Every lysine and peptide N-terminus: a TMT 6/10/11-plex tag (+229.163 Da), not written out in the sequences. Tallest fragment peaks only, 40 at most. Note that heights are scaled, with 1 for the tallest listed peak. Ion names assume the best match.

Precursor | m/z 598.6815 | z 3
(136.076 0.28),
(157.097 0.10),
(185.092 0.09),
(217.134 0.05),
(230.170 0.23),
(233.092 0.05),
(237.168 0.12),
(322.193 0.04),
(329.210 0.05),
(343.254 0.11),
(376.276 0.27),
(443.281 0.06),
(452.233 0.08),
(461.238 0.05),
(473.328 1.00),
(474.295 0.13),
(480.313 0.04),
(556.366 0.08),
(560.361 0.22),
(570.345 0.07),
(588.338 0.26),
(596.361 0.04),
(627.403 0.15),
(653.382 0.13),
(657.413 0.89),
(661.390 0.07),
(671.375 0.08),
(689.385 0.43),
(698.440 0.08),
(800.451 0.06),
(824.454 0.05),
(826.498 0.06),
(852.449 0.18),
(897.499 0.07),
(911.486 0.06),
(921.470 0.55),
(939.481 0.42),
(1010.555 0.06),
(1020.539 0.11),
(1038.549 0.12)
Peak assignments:
- y1, 376.276
- y2, 473.328
- y2 2+, 237.168
- y3, 560.361
- y4, 657.413
- y4 2+, 329.210
- b1, 343.254
- b2, 474.295
- b3, 588.338
- b4, 689.385
- b5, 852.449
- b6, 939.481
- b7, 1038.549
- b4-H2O, 671.375
- b6-H2O, 921.470
- b7-H2O, 1020.539
- a4, 661.390
- a5, 824.454
- a6, 911.486
- a7, 1010.555
- int PS-CO, 157.097
- int PS, 185.092
- immonium Y, 136.076
- cleaved tag, 230.170
ID: IMNTYSVVPSPK
Probability: 99%
Mods: only the fixed ones | Chemical formula: C76[13C]8H138N16[15N]2O22S | Share of listed intensity explained: 84% | Backbone bonds with an ion: 11 of 11 | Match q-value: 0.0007

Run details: The origin of the sample is Drosophila melanogaster. Sample conditions: run type: fraction series; strain: w1118; material: thorax (skeletal muscle), male; mixed conditions: age 1 week and 8 weeks; fraction: 11. Digestion: trypsin. The instrument in this experiment was Orbitrap Fusion; ions were fragmented by HCD.